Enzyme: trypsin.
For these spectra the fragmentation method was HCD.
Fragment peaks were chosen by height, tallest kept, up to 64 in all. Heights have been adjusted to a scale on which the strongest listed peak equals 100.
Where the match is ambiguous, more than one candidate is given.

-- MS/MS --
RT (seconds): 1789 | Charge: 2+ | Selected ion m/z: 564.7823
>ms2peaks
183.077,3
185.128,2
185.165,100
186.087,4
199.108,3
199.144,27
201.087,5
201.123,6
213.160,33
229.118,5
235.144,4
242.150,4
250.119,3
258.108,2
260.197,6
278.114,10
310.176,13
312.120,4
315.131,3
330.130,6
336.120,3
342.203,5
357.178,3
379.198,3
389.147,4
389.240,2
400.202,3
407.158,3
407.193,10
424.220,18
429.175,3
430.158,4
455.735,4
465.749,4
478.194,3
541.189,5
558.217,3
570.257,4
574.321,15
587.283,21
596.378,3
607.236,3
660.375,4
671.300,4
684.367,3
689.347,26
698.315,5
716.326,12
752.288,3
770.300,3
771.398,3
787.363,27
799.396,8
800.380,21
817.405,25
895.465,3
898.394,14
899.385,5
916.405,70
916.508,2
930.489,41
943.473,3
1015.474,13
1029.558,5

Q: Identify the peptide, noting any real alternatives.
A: LVEAEYNYK (prob. 0.99)

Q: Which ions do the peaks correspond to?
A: [(183.077, "EA-H2O internal"), (185.165, "a2+"), (201.087, "EA internal"), (201.123, "VE-CO internal"), (213.160, "b2+"), (229.118, "VE internal"), (250.119, "YN-CO internal"), (278.114, "YN internal"), (310.176, "y2+"), (312.120, "EAE-H2O internal"), (330.130, "EAE internal"), (342.203, "b3+"), (389.147, "EYN-H2O internal"), (407.158, "EYN internal"), (407.193, "y3-NH3+"), (424.220, "y3+"), (478.194, "AEYN internal"), (570.257, "y4-NH3+"), (587.283, "y4+"), (698.315, "y5-H2O+"), (716.326, "y5+"), (787.363, "y6+"), (898.394, "y7-H2O+"), (899.385, "y7-NH3+"), (916.405, "y7+"), (1015.474, "y8+")]